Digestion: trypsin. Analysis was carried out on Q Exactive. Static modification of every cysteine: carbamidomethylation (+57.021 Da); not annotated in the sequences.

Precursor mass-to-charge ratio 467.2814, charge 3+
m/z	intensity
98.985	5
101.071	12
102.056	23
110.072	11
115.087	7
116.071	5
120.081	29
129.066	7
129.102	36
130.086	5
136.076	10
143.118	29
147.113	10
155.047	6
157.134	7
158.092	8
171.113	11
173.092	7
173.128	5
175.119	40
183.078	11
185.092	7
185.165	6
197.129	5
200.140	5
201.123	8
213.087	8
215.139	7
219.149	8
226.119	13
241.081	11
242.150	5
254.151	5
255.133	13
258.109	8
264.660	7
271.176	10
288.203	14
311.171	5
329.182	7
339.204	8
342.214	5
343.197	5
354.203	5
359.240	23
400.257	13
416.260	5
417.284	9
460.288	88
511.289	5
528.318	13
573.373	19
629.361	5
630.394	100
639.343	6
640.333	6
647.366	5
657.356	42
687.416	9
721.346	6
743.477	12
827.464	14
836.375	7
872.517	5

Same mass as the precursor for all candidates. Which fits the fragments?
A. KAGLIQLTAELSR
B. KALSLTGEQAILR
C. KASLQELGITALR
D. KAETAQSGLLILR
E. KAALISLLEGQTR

C, i.e. KASLQELGITALR. b and y ion matches: 2 for A, 4 for B, 15 for C, 4 for D and 3 for E.

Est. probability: 0.99
Peak annotations: y6 at 630.394 | y4 at 460.288 | b6 at 657.356 | y1 at 175.119 | LG-CO internal at 143.118 | y3 at 359.240 | Imm-E at 102.056 | y5 at 573.373 | y2 at 288.203 | b8 at 827.464 | b5 at 528.318 | b4 at 400.257 | y7 at 743.477 | Imm-Q at 101.071 | LG internal at 171.113 | y2-NH3 at 271.176 | y1-NH3 at 158.092 | SL internal at 201.123 | QE internal at 258.109 | b6++ at 329.182 | TA internal at 173.092 | b5++ at 264.660 | IT internal at 215.139 | b6-NH3 at 640.333 | b6-H2O at 639.343 | b5-NH3 at 511.289 | y3-NH3 at 342.214 | SL-CO internal at 173.128 | y8 at 872.517 | a6 at 629.361 | IT-H2O internal at 197.129 | GITA internal at 343.197 | LQ internal at 242.150 | b2 at 200.140